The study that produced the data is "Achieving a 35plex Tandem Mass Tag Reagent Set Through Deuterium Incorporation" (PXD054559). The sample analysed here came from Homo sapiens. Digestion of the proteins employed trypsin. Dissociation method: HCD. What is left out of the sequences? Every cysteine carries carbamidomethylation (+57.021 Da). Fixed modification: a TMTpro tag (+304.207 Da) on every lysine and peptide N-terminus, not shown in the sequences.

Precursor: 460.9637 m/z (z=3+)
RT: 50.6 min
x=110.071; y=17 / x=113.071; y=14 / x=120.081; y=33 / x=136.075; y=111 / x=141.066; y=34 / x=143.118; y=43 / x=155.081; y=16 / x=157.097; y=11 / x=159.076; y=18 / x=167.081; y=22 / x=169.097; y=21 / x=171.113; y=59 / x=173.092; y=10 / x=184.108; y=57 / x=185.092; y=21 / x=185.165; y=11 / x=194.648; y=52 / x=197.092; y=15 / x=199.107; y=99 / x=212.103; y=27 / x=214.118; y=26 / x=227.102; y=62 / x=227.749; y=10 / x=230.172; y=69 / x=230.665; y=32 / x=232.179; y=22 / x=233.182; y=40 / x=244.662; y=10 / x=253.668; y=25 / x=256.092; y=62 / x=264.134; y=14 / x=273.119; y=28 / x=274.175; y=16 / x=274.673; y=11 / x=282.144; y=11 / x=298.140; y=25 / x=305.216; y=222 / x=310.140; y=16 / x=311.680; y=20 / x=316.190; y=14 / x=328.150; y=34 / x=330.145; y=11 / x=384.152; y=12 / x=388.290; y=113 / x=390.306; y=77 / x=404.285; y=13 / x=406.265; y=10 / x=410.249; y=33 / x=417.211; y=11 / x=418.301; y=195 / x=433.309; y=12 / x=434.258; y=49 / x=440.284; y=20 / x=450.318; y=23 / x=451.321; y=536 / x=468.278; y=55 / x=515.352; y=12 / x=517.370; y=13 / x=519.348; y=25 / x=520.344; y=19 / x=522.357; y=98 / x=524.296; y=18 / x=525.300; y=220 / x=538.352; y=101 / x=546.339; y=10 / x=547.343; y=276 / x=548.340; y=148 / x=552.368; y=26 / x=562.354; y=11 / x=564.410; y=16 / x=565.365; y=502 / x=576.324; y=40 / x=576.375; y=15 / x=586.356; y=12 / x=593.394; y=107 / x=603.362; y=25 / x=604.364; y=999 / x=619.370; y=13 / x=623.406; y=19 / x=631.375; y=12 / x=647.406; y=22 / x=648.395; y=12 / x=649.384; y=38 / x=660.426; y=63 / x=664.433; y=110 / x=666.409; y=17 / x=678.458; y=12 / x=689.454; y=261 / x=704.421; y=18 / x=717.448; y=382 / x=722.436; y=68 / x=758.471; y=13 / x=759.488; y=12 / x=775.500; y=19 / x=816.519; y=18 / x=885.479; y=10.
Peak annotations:
y1 +K: 451.321
y2 +N: 565.365
y3 +V: 664.433
b1 +L: 418.301
b2 +E: 547.343
b3 +G: 604.364
b4 +I: 717.448
b5 +V: 816.519
y1-H2O: 433.309
y2-NH3: 548.340
y2-NH3²⁺: 274.673
y3-NH3: 647.406
b3-H2O: 586.356
a1: 390.306
a2: 519.348
a3: 576.375
a4: 689.454
internal-GI-CO: 143.118
internal-GI: 171.113
internal-VN: 214.118
intact tag: 305.216
ID: LEGIVNK - 0.99
Error: +4.3 ppm
Intensity explained: 61%
Bond coverage: 6 of 6
Species: Homo sapiens
Neutral mass: 1379.869 Da
Stretches of unproven order: none